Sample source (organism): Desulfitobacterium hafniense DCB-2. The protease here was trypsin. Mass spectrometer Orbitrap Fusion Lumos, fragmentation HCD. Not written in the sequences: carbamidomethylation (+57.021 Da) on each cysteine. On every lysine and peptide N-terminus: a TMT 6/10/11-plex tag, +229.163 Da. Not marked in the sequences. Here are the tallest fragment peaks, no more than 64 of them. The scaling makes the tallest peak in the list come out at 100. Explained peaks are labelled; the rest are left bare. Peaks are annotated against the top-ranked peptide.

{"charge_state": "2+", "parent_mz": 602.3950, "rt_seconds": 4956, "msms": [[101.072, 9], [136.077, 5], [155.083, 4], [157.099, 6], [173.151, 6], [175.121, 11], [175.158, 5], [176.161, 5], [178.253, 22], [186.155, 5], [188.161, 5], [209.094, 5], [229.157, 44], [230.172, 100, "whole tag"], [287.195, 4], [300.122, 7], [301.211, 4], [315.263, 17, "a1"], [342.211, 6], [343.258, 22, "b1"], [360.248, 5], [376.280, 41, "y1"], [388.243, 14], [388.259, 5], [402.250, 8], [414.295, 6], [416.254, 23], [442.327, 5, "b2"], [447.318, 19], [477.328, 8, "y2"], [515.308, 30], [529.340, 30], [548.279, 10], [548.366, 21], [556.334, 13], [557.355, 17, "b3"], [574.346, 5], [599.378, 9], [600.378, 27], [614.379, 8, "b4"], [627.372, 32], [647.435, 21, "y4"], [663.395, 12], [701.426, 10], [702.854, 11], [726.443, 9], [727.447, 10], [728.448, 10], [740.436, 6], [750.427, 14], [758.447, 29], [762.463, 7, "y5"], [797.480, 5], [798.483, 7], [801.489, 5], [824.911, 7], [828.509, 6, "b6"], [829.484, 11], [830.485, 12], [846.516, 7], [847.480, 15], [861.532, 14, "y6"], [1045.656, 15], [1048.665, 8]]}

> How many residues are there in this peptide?
It contains 7 residues.

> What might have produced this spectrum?
IVDGLTK, almost certain, 99%
Likely also present: WLATGAQPSDTAK (3+), giving y2 447.318, b2 529.340, y3 548.366, b3 600.378, y4 663.395, b4 701.426, y5 750.427, b5 758.447, b6 829.484, y6 847.480